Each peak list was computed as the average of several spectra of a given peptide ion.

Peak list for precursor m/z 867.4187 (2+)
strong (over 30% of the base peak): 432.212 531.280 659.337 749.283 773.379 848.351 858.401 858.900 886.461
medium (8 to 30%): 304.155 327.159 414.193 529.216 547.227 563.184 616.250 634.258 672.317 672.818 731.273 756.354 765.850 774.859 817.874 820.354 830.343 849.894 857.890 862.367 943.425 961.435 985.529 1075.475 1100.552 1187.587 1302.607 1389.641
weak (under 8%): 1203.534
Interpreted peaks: y2 +ER at 304.155 | y4 +VQ at 531.280 | y5 +Q at 659.337 | y6 +N at 773.379 | y7 +L at 886.461 | y8 +V at 985.529 | y9 +D at 1100.552 | y10 +S at 1187.587 | y12 +SD at 1389.641 | y15^2+ +SSA at 817.874 | b6 at 547.227 | b7 +S at 634.258 | b8 +D at 749.283 | b9 +V at 848.351 | b10 +L at 961.435 | b11 +N at 1075.475 | b12 +Q at 1203.534 | b13 +V at 1302.607 | y6-17 at 756.354 | y14-17^2+ at 765.850 | b4-18 at 327.159 | b5-18 at 414.193 | b6-18 at 529.216 | b7-18 at 616.250 | b8-18 at 731.273 | b9-18 at 830.343 | b10-18 at 943.425 | a9 at 820.354 | parent-18^2+ at 858.401 | parent-17^2+ at 858.900
Likeliest peptide: VSSASDSDVLNQVQER
P(correct): 99%
Theoretical neutral mass: 1732.8228 Da | Explained intensity: 83% | Cleavages seen: 11 of 15 | Residues whose order the peaks leave open: S2-A4, S5-D6, E15-R16

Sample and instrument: The sample was taken from Zea mays. Precursor fragmentation: CID.